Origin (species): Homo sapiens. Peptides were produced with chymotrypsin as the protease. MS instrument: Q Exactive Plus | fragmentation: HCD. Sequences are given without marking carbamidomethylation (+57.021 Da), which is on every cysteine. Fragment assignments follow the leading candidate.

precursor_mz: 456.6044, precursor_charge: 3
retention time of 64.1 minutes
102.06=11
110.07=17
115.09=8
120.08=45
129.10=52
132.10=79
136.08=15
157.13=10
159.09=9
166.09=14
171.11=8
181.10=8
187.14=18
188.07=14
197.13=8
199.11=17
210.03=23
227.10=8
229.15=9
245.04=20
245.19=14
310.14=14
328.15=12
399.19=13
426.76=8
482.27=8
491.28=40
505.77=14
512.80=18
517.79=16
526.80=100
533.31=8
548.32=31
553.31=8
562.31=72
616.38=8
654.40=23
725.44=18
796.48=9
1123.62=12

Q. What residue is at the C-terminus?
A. Leucine or isoleucine, written L/I.

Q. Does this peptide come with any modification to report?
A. Negative.

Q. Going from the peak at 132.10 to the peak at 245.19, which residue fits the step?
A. It works out to 113.09, which fits leucine or isoleucine (L/I) (residue mass 113.08).

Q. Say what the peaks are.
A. 526.80 [b10^2], 132.10 [y1], 562.31 [b11^2], 491.28 [b9^2], 654.40 [b6], 199.11 [internal PT], 517.79 [b10-H2O^2], 245.19 [y2], 310.14 [internal PTE-H2O], 399.19 [internal PTEA], 1123.62 [b11], 328.15 [internal PTE], 102.06 [immonium E], 171.11 [internal PT-CO], 482.27 [b9-H2O^2], 553.31 [b11-H2O^2], 426.76 [b8^2], 181.10 [internal PT-H2O]

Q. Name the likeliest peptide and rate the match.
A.
#1 KGRQALPTEAAIL	0.99